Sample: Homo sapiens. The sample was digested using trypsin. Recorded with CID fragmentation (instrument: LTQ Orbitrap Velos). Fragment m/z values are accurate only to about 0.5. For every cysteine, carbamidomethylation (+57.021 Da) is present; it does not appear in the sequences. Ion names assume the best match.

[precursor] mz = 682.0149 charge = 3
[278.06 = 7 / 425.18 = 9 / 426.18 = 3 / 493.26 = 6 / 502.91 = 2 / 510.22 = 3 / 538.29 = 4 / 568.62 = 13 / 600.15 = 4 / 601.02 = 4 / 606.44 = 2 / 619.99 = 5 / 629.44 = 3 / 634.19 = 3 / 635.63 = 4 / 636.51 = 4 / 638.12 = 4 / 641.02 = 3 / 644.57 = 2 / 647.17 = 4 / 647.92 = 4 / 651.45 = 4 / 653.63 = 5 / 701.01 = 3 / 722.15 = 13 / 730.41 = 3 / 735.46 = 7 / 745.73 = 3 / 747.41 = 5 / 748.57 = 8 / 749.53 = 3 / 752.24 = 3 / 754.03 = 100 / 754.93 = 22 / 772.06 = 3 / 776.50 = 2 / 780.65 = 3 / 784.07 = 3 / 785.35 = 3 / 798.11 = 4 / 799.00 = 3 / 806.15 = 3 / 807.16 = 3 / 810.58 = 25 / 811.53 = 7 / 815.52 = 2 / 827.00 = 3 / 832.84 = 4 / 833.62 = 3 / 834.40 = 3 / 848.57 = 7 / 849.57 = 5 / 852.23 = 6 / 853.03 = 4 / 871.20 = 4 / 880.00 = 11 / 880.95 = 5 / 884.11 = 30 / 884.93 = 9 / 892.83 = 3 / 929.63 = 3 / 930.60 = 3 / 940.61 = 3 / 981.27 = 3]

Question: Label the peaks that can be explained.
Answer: 278.06 [b2]; 425.18 [b3]; 426.18 [b3 13C]; 538.29 [b4]; 735.46 [y6]; 754.03 [y13++]; 810.58 [y14++]; 834.40 [y7]; 884.11 [y15++]

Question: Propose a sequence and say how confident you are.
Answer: YNFLPEALDFVGVHQER[+10.0083] (0.99)

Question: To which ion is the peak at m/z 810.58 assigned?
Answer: The peak at m/z 810.58 belongs to y14++, i.e. the last 14 residues (LPEALDFVGVHQER), charge 2+.

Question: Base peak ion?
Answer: Peak m/z 754.03 -> y13++: the last 13 residues (PEALDFVGVHQER), charge 2+.

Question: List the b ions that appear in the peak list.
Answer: b2, b3 and b4.

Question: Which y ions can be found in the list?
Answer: y6, y7, y13, y14 and y15.